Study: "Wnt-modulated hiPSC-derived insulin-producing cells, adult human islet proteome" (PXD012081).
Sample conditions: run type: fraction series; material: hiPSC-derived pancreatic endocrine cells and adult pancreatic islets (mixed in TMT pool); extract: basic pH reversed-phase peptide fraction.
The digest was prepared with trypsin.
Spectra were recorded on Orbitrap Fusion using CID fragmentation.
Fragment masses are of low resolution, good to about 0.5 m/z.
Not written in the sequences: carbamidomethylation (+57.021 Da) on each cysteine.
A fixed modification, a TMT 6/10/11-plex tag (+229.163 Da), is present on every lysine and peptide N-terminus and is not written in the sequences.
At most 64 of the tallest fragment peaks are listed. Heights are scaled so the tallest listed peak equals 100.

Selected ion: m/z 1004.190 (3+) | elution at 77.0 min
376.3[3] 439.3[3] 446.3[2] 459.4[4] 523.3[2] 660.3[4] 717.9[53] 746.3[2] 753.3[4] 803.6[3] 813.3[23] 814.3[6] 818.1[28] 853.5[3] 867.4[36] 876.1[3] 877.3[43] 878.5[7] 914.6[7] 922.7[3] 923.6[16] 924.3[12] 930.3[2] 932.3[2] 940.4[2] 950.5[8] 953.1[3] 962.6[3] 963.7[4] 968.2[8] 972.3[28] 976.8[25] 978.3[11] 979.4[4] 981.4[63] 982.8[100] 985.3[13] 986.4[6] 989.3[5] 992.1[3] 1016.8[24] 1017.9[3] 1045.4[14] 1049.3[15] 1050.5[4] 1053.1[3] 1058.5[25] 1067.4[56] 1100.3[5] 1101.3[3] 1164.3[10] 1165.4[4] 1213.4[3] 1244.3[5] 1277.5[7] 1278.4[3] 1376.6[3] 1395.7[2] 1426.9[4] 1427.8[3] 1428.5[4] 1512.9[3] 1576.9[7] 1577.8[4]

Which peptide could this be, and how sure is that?
SEGNEKSEDAEVLDATPSGIM[+15.9949]K (almost certain)

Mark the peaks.
523.3 y2, 877.3 y6, 439.3 y6++, 978.3 y7, 1049.3 y8, 1164.3 y9, 1277.5 y10, 1376.6 y11, 746.3 b5, 660.3 b8++, 717.9 b9++, 818.1 b11++, 867.4 b12++, 923.6 b13++, 981.4 b14++, 1016.8 b15++, 1067.4 b16++, 1244.3 b20++, 972.3 b14-H2O++, 1058.5 b16-H2O++, 878.5 y6 isotope, 979.4 y7 isotope, 1050.5 y8 isotope, 1165.4 y9 isotope, 1278.4 y10 isotope

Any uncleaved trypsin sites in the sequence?
The sequence shows 1: after K6.

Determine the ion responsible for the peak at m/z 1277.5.
m/z 1277.5 = y10; the last 10 residues (LDATPSGIMK), charge 1+.

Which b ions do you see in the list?
b5, b8, b9, b11, b12, b13, b14, b15, b16 and b20.

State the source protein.
WD repeat-containing protein 44 (WDR44, Q5JSH3), residues 865 to 886.